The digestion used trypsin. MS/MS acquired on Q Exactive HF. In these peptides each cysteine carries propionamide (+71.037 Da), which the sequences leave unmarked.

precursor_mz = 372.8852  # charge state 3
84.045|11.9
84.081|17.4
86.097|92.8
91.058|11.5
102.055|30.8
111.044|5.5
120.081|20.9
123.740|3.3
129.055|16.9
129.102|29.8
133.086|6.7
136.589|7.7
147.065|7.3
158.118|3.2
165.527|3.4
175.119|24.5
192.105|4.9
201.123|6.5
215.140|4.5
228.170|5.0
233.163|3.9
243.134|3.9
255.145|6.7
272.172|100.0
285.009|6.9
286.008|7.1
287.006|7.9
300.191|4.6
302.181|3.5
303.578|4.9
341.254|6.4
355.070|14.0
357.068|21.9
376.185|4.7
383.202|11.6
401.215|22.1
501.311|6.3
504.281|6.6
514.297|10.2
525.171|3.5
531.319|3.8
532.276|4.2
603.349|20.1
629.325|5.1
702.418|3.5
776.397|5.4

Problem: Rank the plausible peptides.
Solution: VKLFDIEPR - secure

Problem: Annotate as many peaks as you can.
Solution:
272.17	y2
86.10	immonium L/I
102.06	immonium E
175.12	y1
401.22	y3
120.08	immonium F
603.35	b5
84.08	immonium K-NH3
84.05	immonium E-H2O
383.20	y3-H2O
514.30	y4
136.59	y2^2
255.15	y2-NH3
504.28	int. KLFD
341.25	b3
776.40	y6
629.33	y5
228.17	b2
192.11	y3-H2O^2
376.19	int. LFD
215.14	int. IE-CO
243.13	int. IE
302.18	b5^2

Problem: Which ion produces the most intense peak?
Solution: Ion: y2. m/z: 272.172. Corresponds to the last 2 residues (PR), charge 1+.

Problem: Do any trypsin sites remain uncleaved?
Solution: After K2; 1 in total.